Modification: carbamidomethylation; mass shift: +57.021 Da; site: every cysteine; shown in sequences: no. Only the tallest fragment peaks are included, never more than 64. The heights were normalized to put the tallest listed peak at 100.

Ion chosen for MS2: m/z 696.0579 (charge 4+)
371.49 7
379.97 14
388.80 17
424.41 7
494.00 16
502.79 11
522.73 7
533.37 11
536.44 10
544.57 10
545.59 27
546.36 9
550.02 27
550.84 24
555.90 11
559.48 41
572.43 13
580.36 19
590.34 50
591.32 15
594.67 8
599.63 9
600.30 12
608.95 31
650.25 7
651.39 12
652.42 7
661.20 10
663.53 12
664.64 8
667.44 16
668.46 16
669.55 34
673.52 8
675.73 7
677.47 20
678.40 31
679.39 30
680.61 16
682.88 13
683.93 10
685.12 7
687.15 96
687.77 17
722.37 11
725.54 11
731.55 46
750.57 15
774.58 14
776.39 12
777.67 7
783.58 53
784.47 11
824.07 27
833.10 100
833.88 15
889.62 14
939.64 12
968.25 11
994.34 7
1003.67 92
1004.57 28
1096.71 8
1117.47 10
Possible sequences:
#1 FNM[+15.9949]HGDANTIVCNSKDGGAWGTEQR [strong]
Modified residues: oxidation on M3; Monoisotopic mass: 2780.2031 Da; Precursor mass error: -0.2 ppm; Backbone bonds with an ion: 8 of 24; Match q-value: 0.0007; Observed mass: 2780.202 Da
Peak annotations: y4 (533.37); y5 (590.34); y6 (776.39); y6(2+) (388.80); y7(2+) (424.41); y14(2+) (783.58); y14(3+) (522.73); y15(2+) (833.10); y15(3+) (555.90); y16(2+) (889.62); b9(2+) (502.79); b10 (1117.47); b10(2+) (559.48); b11(2+) (608.95); b17(2+) (939.64); b18(2+) (968.25); b19(2+) (1003.67); b19(3+) (669.55); b20(2+) (1096.71); b20(3+) (731.55); b19-H2O(2+) (994.34); y5 iso1 (591.32)

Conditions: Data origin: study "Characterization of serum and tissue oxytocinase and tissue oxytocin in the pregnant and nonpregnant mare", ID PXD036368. The sample derives from Equus caballus. The digesting enzyme was trypsin. Spectrometer: Orbitrap Fusion. Expect fragment mass errors of up to 0.5 m/z.